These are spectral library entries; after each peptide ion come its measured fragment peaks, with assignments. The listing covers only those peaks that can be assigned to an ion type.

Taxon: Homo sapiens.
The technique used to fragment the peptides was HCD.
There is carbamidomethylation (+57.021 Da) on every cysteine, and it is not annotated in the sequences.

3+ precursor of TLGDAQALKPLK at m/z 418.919
1. 101.071 : 18.9 = Q immonium
2. 129.102 : 45.5 = y(1)-H2O
3. 130.086 : 23.4 = y(1)-NH3
4. 147.113 : 45.3 = y(1)
5. 187.144 : 100.0 = a(2)
6. 215.139 : 7.5 = b(2)
7. 242.186 : 4.1 = y(2)-H2O
8. 244.092 : 7.6 = internal GDA
9. 260.197 : 9.9 = y(2)
10. 339.238 : 4.7 = y(3)-H2O
11. 357.250 : 26.2 = y(3)
12. 434.783 : 5.2 = y(8)++
13. 485.343 : 4.9 = y(4)
14. 520.808 : 13.4 = y(10)++
15. 598.435 : 6.2 = y(5)
16. 669.467 : 14.7 = y(6)
P(correct): 99%

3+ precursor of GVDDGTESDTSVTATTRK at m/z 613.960
1. 185.056 : 4.4 = internal SD-H2O
2. 203.067 : 2.8 = internal SD
3. 231.061 : 7.1 = internal DD
4. 272.124 : 9.5 = b(3)
5. 288.081 : 2.5 = internal DDG
6. 339.202 : 2.7 = y(6)++
7. 387.151 : 2.4 = b(4)
8. 389.132 : 2.8 = internal DDGT
9. 404.261 : 4.6 = y(3)
10. 482.777 : 8.4 = y(9)++
11. 505.308 : 14.2 = y(4)
12. 574.800 : 1.7 = y(11)-H2O++
13. 576.347 : 15.0 = y(5)
14. 583.806 : 16.4 = y(11)++
15. 639.320 : 2.8 = y(12)-H2O++
16. 648.323 : 23.9 = y(12)++
17. 677.393 : 43.2 = y(6)
18. 698.849 : 13.5 = y(13)++
19. 718.355 : 13.9 = y(14)-H2O++
20. 727.360 : 50.8 = y(14)++
21. 775.863 : 10.0 = y(15)-H2O++
22. 776.467 : 15.8 = y(7)
23. 784.871 : 33.1 = y(15)++
24. 833.379 : 36.5 = y(16)-H2O++
25. 842.386 : 100.0 = y(16)++
26. 863.499 : 18.5 = y(8)
27. 964.544 : 20.1 = y(9)
28. 1079.572 : 12.3 = y(10)
29. 1166.600 : 27.8 = y(11)
30. 1277.637 : 1.8 = y(12)-H2O
31. 1295.639 : 10.7 = y(12)
P(correct): 99%

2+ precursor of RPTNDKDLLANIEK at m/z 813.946
1. 129.103 : 39.3 = y(1)-H2O
2. 130.087 : 10.0 = y(1)-NH3
3. 147.113 : 14.1 = y(1)
4. 186.088 : 11.3 = internal AN
5. 200.140 : 9.8 = internal NI-CO
6. 228.134 : 6.0 = internal NI
7. 254.161 : 34.0 = b(2)
8. 258.145 : 44.8 = y(2)-H2O
9. 276.156 : 17.9 = y(2)
10. 299.173 : 7.8 = internal LAN
11. 389.240 : 13.1 = y(3)
12. 503.285 : 36.9 = y(4)
13. 567.253 : 10.8 = b(5)-NH3
14. 574.325 : 28.4 = y(5)
15. 584.283 : 100.0 = b(5)
16. 611.315 : 10.6 = b(11)-NH3++
17. 687.402 : 8.3 = y(6)
18. 712.377 : 17.0 = b(6)
19. 800.489 : 36.1 = y(7)
20. 827.399 : 80.0 = b(7)
21. 1025.581 : 15.5 = y(9)-H2O
22. 1043.617 : 28.0 = y(9)
23. 1053.574 : 14.9 = b(9)
24. 1124.605 : 34.9 = b(10)
25. 1221.634 : 10.6 = b(11)-NH3
26. 1238.648 : 17.6 = b(11)
P(correct): 99%

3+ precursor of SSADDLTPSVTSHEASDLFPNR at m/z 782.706
1. 110.073 : 3.7 = H immonium
2. 147.077 : 8.2 = a(2)
3. 157.063 : 13.7 = b(2)-H2O
4. 159.078 : 3.7 = internal SA
5. 175.073 : 8.3 = b(2)
6. 175.120 : 7.3 = y(1)
7. 187.072 : 5.8 = internal AD
8. 201.124 : 5.5 = internal VT
9. 228.099 : 17.1 = b(3)-H2O
10. 229.122 : 3.4 = internal DL
11. 284.161 : 3.6 = internal PSV
12. 302.100 : 7.5 = internal ADD
13. 343.126 : 3.7 = b(4)-H2O
14. 361.138 : 6.8 = b(4)
15. 369.184 : 6.2 = y(3)-NH3
16. 386.217 : 22.9 = y(3)
17. 458.154 : 4.8 = b(5)-H2O
18. 476.170 : 4.2 = b(5)
19. 589.246 : 4.5 = b(6)
20. 646.368 : 16.1 = y(5)
21. 672.289 : 6.1 = b(7)-H2O
22. 687.334 : 4.3 = y(12)++
23. 780.375 : 8.2 = y(14)++
24. 828.908 : 100.0 = y(15)++
25. 848.428 : 7.5 = y(7)
26. 879.431 : 51.1 = y(16)++
27. 919.476 : 8.9 = y(8)
28. 984.493 : 4.9 = y(18)-H2O++
29. 993.495 : 7.8 = y(18)++
30. 1048.510 : 16.0 = y(9)
31. 1051.011 : 13.3 = y(19)++
32. 1086.529 : 6.4 = y(20)++
33. 1185.559 : 5.5 = y(10)
34. 1272.626 : 9.0 = y(11)
35. 1373.648 : 7.7 = y(12)
36. 1656.792 : 7.7 = y(15)
P(correct): 99%

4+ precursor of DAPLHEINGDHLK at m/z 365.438
1. 110.071 : 62.1 = H immonium
2. 129.102 : 14.3 = y(1)-H2O
3. 130.086 : 12.3 = y(1)-NH3
4. 147.113 : 13.6 = y(1)
5. 159.076 : 100.0 = a(2)
6. 187.071 : 18.5 = b(2)
7. 199.131 : 4.4 = y(3)++
8. 223.155 : 9.4 = internal LH-CO
9. 249.099 : 6.5 = internal HE-H2O
10. 251.150 : 27.9 = internal LH
11. 260.196 : 9.1 = y(2)
12. 267.108 : 12.5 = internal HE
13. 285.155 : 5.8 = y(5)++
14. 310.113 : 12.0 = internal GDH
15. 318.922 : 11.2 = y(11)++++
16. 319.173 : 8.0 = y(11)++++ 13C
17. 333.664 : 4.5 = y(6)-NH3++
18. 348.202 : 17.4 = internal PLH
19. 354.849 : 7.1 = y(9)+++
20. 380.192 : 14.9 = internal LHE
21. 392.542 : 5.8 = y(10)+++
22. 397.256 : 14.6 = y(3)
23. 423.198 : 6.5 = internal GDHL
24. 424.894 : 7.6 = y(11)+++
25. 477.245 : 26.4 = internal PLHE
26. 512.281 : 4.3 = y(4)
27. 523.257 : 6.7 = y(9)-NH3++
28. 531.770 : 14.1 = y(9)++
29. 569.304 : 19.8 = y(5)
30. 590.325 : 4.2 = internal PLHEI
31. 665.334 : 4.8 = y(6)-H2O
32. 683.344 : 25.2 = y(6)
33. 796.430 : 6.7 = y(7)
34. 925.476 : 7.6 = y(8)
P(correct): 99%